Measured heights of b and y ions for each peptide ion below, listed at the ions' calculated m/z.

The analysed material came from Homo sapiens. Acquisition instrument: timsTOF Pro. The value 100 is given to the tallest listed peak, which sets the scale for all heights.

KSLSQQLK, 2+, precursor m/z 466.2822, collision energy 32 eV
603.346 -> 100 y5
329.218 -> 59 b3
785.452 -> 45 b7
716.430 -> 44 y6
416.250 -> 43 b4
516.314 -> 35 y4
544.309 -> 32 b5

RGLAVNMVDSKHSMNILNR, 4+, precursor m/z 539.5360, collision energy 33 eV
611.362 -> 100 b6
772.887 -> 76 y13(2+)
698.362 -> 75 b13(2+)
289.162 -> 73 y2
629.373 -> 70 y5
742.403 -> 65 b7
657.833 -> 59 y11(2+)
398.251 -> 54 b4
847.445 -> 53 y7
497.319 -> 46 b5
327.214 -> 45 b3
402.246 -> 39 y3
984.504 -> 30 y8
760.413 -> 25 y6

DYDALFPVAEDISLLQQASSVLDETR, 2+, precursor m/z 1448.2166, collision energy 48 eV
578.246 -> 100 b5
405.209 -> 99 y3
732.389 -> 75 y6
633.320 -> 45 y5
1105.548 -> 36 y10
906.453 -> 16 y8

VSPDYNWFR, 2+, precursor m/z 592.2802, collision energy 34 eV
900.400 -> 100 y6
997.453 -> 51 y7
622.310 -> 49 y4
785.373 -> 41 y5
508.267 -> 29 y3
322.187 -> 16 y2
1084.485 -> 16 y8

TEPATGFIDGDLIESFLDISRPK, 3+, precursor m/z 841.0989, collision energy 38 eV
1062.055 -> 100 y19(2+)
231.098 -> 90 b2
795.430 -> 81 y14(2+)
1062.594 -> 81 y9
487.299 -> 79 y4
600.383 -> 76 y5
1011.531 -> 71 y18(2+)
709.406 -> 67 y12(2+)
704.325 -> 66 b7
715.410 -> 63 y6
852.944 -> 61 y15(2+)
909.486 -> 61 y16(2+)
500.235 -> 54 b5
1146.099 -> 51 y21(2+)
975.562 -> 47 y8
828.494 -> 38 y7
1191.637 -> 37 y10
531.801 -> 36 y9(2+)
1417.805 -> 32 y12
1097.573 -> 18 y20(2+)

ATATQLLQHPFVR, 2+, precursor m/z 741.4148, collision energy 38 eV
896.510 -> 100 y7
655.367 -> 64 y5
699.404 -> 46 b7
518.309 -> 34 y4
964.521 -> 22 b9
1137.653 -> 20 y9
783.426 -> 19 y6
473.235 -> 17 b5
1009.594 -> 8 y8
586.320 -> 7 b6

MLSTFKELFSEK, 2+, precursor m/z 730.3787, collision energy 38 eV
1097.570 -> 100 b9
752.383 -> 82 y6
245.132 -> 72 b2
332.164 -> 65 b3
837.417 -> 58 b7
950.502 -> 43 b8
363.187 -> 40 y3
510.256 -> 39 y4
1027.546 -> 37 y8
623.340 -> 33 y5
880.477 -> 28 y7

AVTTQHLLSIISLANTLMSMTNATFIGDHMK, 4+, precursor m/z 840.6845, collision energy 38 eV
530.239 -> 100 y4
899.420 -> 99 y16(2+)
532.809 -> 98 b10(2+)
1133.541 -> 98 y10
848.896 -> 87 y15(2+)
632.867 -> 84 b12(2+)
1092.018 -> 84 y20(2+)
1063.571 -> 78 b20(2+)
948.461 -> 74 y8
587.261 -> 70 y5
956.442 -> 70 y17(2+)
751.410 -> 67 b7
951.526 -> 66 b9
1064.610 -> 66 b10
726.834 -> 59 y13(2+)
1248.618 -> 58 y23(2+)
415.212 -> 53 y3
638.326 -> 47 b6
700.345 -> 47 y6
847.413 -> 46 y7
1264.726 -> 46 b12
864.494 -> 38 b8
1234.589 -> 38 y11
1452.661 -> 34 y13
832.473 -> 10 b16(2+)
991.960 -> 8 y18(2+)
1330.693 -> 8 b25(2+)

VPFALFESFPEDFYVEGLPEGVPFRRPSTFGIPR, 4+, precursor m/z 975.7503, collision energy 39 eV
415.234 -> 100 b4
906.997 -> 97 y16(2+)
528.318 -> 88 b5
675.386 -> 37 b6
345.700 -> 10 y6(2+)

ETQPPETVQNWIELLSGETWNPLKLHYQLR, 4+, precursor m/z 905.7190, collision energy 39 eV
921.487 -> 100 y15(2+)
978.029 -> 62 y16(2+)
1034.571 -> 55 y17(2+)
456.209 -> 51 b4
1248.674 -> 49 y20(2+)
877.970 -> 47 y14(2+)
641.375 -> 44 y10(2+)
682.304 -> 40 b6
359.156 -> 40 b3
716.384 -> 38 y5
1124.522 -> 37 b10
734.415 -> 36 y11(2+)
849.460 -> 36 y13(2+)
1099.092 -> 35 y18(2+)
1155.634 -> 34 y19(2+)
1423.685 -> 34 b12
579.325 -> 30 y4
829.468 -> 28 y6
1010.479 -> 20 b9
957.563 -> 20 y7
882.420 -> 19 b8
1310.601 -> 10 b11
1070.647 -> 4 y8
1281.743 -> 4 y10

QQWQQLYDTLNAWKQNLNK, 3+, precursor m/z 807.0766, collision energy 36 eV
722.881 -> 100 y12(2+)
744.436 -> 65 y6
860.954 -> 65 y14(2+)
989.013 -> 61 y16(2+)
1082.053 -> 61 y17(2+)
804.412 -> 57 y13(2+)
924.984 -> 55 y15(2+)
443.204 -> 45 b3
975.468 -> 18 b7
930.516 -> 15 y7

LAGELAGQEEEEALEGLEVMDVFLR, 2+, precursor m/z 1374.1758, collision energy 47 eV
484.277 -> 100 b5
740.394 -> 92 b8
879.476 -> 86 y7
534.340 -> 76 y4
649.367 -> 69 y5
435.271 -> 26 y3

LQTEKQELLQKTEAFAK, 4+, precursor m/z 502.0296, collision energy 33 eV
365.218 -> 100 y3
600.335 -> 81 b5
666.346 -> 72 y6
436.255 -> 58 y4
728.394 -> 56 b6
794.441 -> 54 y7
565.298 -> 48 y5
1035.583 -> 39 y9
970.520 -> 31 b8
857.436 -> 7 b7
922.499 -> 7 y8